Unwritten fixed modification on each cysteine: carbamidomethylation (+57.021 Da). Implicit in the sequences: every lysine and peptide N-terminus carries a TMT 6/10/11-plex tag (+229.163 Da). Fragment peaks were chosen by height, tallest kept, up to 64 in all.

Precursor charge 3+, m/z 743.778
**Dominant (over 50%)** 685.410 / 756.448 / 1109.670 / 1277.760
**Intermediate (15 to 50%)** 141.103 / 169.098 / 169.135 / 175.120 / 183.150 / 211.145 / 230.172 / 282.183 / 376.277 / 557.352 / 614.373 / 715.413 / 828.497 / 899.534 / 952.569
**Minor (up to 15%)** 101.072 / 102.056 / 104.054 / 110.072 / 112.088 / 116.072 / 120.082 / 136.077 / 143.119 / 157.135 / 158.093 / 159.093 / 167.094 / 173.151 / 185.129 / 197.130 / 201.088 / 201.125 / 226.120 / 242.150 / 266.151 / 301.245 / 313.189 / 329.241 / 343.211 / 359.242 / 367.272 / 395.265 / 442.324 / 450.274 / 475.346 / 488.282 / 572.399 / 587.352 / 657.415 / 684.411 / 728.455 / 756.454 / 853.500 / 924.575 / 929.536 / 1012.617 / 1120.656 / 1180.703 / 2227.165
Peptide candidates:
1. VLDGAAPVPAPIAIQVEAIR (prob. 0.50)
2. VLDGAAPVPAPLAIQVEAIR (prob. 0.50)
Mass alone cannot separate the I and L versions.
Matched peaks for the first candidate: imm Q (101.072); imm E (102.056); imm R-17 (112.088); internal AP-28 (141.103); internal IA-28 (157.135); y1-17 (158.093); internal AP (169.098); internal PV-28 (169.135); y1 (175.120); internal PI-28 (183.150); internal IA (185.129); internal PV (197.130); internal EA (201.088); internal PI (211.145); whole tag (230.172); internal IQ (242.150); internal PAP (266.151); internal API (282.183); a1 (301.245); internal AIQ (313.189); b1 (329.241); y3 (359.242); internal PIAI (395.265); b2 (442.324); y8^2+ (450.274); y4 (488.282); b3 (557.352); y5 (587.352); b4 (614.373); a5 (657.415); b5 (685.410); y6 (715.413); a6 (728.455); b6 (756.448); y7 (828.497); b7 (853.500); y8 (899.534); a8 (924.575); b8 (952.569); y9 (1012.617); y10 (1109.670); b10 (1120.656); y11 (1180.703); y12 (1277.760)

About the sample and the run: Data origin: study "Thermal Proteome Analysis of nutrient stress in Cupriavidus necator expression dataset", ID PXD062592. The sample was prepared from Cupriavidus necator H16. Sample details: strain: H16; material: cells. The proteins had been digested by trypsin. The mass spectrometer was Q Exactive. Where isotope peaks gave a fragment's charge, it was converted to its singly charged m/z.